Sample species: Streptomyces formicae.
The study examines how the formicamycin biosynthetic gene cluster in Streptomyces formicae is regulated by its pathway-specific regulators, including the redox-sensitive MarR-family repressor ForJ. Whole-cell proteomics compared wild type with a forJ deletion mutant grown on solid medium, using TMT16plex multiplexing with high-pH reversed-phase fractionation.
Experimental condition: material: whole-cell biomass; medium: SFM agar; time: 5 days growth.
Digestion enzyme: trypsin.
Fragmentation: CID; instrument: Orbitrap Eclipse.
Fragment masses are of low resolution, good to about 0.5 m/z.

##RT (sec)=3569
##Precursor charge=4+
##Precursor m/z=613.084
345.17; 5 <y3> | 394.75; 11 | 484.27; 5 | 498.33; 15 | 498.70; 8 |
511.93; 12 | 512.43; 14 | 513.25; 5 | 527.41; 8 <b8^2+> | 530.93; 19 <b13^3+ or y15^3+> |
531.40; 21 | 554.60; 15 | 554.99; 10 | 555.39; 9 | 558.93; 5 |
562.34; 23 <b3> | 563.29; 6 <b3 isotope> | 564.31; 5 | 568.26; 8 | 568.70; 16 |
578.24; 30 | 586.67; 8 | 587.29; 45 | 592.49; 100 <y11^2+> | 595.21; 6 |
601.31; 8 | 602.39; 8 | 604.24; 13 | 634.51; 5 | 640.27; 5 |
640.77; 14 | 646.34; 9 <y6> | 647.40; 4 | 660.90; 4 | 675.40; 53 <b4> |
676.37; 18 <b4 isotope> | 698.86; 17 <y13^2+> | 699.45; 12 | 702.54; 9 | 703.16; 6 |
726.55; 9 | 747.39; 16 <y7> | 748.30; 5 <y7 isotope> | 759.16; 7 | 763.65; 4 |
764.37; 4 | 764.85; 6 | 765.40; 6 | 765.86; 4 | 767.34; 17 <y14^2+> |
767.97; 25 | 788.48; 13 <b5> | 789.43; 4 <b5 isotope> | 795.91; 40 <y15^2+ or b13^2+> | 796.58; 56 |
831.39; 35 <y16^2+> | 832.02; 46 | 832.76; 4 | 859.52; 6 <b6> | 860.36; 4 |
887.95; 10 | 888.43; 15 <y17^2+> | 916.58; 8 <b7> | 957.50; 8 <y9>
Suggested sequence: (+304.21)-AEGILAGHGRPEPLTDGEAVR (99%)
Mods: a TMTpro tag on the N-terminus
Calculated monoisotopic mass: 2448.3046 Da
Bonds covered: 11 of 20
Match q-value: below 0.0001
Taxon: Streptomyces formicae
Precursor neutral mass: 2448.307 Da